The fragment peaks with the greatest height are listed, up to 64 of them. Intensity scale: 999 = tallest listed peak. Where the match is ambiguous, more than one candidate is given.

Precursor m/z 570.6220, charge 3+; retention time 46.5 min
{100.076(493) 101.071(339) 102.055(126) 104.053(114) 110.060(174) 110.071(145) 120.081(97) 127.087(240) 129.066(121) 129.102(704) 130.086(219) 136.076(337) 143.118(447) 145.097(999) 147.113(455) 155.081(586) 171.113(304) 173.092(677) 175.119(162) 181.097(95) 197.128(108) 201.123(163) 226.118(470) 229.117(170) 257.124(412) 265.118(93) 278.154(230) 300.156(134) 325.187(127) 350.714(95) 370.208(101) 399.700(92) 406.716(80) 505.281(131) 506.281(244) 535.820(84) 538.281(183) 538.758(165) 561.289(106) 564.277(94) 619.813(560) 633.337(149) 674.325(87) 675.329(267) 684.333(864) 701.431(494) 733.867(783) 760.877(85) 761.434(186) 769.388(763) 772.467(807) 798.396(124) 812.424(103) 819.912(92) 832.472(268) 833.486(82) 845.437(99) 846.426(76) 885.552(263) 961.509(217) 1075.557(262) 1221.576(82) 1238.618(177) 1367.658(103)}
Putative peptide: ATAVEYNEAKQNLMK, confident, 99%
Mods: none; Elemental formula: C73H120N20O25S; Error: -0.7 ppm; Share of listed intensity explained: 68%
Matched peaks:
147.113 → y(1)
278.154 → y(2)
505.281 → y(4)
633.337 → y(5)
761.434 → y(6)
832.472 → y(7)
961.509 → y(8)
1075.557 → y(9)
538.281 → y(9)++
1238.618 → y(10)
619.813 → y(10)++
1367.658 → y(11)
684.333 → y(11)++
733.867 → y(12)++
769.388 → y(13)++
819.912 → y(14)++
173.092 → b(2)
129.102 → y(1)-H2O
130.086 → y(1)-NH3
675.329 → y(11)-H2O++
760.877 → y(13)-NH3++
155.081 → b(2)-H2O
226.118 → b(3)-H2O
325.187 → b(4)-H2O
145.097 → a(2)
143.118 → internal-AV-CO
171.113 → internal-AV
201.123 → internal-VE-CO
229.117 → internal-VE
300.156 → internal-AVE
101.071 → imm. Q
102.055 → imm. E
104.053 → imm. M
136.076 → imm. Y

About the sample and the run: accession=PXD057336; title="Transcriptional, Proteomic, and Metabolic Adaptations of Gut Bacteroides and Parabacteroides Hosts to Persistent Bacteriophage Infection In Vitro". Proteins were subjected to digestion with trypsin. Acquisition: HCD on Orbitrap Exploris 480.